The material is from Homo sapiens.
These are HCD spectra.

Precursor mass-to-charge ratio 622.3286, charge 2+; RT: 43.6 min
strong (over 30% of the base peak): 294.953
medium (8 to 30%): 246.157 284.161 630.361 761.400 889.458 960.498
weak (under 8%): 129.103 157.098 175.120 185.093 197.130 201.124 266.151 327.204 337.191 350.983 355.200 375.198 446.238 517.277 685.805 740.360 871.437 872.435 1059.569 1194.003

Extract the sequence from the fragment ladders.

The precursor has m/z 622.3286 and charge 2+, which gives a neutral mass of 1242.643 Da.

y ladder, read from the C-terminal end, beginning with water plus a proton (19.018):
y1 175.120: +156.102 = R
y2 246.157: +71.037 = A
y3 375.198: +129.041 = E
y4 446.238: +71.040 = A
y5 517.277: +71.039 = A
y6 630.361: +113.084 = L/I
y7 761.400: +131.039 = M
y8 889.458: +128.058 = Q
y9 960.498: +71.040 = A
y10 1059.569: +99.071 = V
Whole peptide (MH+) minus the last y ion: 184.08 = a gap that fits P + S (order open)

The b ladder begins at 1.007 (a proton) and is read from the N-terminus:
b2 185.093: +184.086 = a gap that fits P + S (order open)
b3 284.161: +99.068 = V
b4 355.200: +71.039 = A

These singly charged ions give only part of the sequence: {184.086}VAQMLAAEAR. L = Leu or Ile.

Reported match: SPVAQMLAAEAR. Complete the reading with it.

184.086 Da is SP, whose residues add up to 184.085.
Peptide mass: 1242.639 Da (calculated).

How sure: 0.99
Explained peaks: {"a2+": 157.098, "y1+": 175.120, "b2+": 185.093, "PV internal": 197.130, "y2+": 246.157, "b3-H2O+": 266.151, "b3+": 284.161, "a4+": 327.204, "b4-H2O+": 337.191, "b4+": 355.200, "y3+": 375.198, "y4+": 446.238, "y5+": 517.277, "y6+": 630.361, "y7+": 761.400, "y8-NH3+": 872.435, "y8+": 889.458, "y9+": 960.498, "y10+": 1059.569}